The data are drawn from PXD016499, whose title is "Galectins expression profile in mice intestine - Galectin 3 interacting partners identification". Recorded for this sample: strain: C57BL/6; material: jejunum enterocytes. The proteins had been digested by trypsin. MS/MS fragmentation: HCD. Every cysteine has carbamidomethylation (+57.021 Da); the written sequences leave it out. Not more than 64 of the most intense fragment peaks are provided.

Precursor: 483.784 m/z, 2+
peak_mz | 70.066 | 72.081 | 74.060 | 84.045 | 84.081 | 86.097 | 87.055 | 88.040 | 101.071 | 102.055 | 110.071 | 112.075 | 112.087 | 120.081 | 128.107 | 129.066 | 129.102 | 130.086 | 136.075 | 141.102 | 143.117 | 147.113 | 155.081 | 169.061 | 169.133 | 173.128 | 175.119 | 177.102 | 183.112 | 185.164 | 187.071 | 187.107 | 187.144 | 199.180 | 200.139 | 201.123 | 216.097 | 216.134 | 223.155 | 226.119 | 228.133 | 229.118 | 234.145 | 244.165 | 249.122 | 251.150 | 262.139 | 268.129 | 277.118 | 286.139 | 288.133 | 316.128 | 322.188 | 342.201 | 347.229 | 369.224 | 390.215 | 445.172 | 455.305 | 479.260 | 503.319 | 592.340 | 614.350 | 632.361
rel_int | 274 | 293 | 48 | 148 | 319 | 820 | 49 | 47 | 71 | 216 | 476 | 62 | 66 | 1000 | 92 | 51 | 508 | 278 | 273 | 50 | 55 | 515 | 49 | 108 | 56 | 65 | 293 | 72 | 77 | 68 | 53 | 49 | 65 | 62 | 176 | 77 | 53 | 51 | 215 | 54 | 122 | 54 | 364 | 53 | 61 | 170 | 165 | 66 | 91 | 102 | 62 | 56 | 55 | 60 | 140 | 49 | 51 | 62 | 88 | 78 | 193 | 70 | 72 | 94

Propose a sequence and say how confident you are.
HIEVLIDK (confident)

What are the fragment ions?
86.097 [Imm-L/I], 147.113 [y_1], 129.102 [y_1-H2O], 110.071 [Imm-H], 84.081 [Imm-K-NH3], 72.081 [Imm-V], 130.086 [y_1-NH3], 102.055 [Imm-E], 223.155 [a_2], 251.150 [b_2], 262.139 [y_2], 84.045 [Imm-E-H2O], 479.260 [b_4], 592.340 [b_5], 342.201 [internal-IEV], 88.040 [Imm-D]

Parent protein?
Sterol carrier protein 2 (Scp2, P32020), residues 143 to 150.

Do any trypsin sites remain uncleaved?
No missed cleavages.

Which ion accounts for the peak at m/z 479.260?
You are looking at b_4 at m/z 479.260, which corresponds to the first 4 residues (HIEV), charge 1+.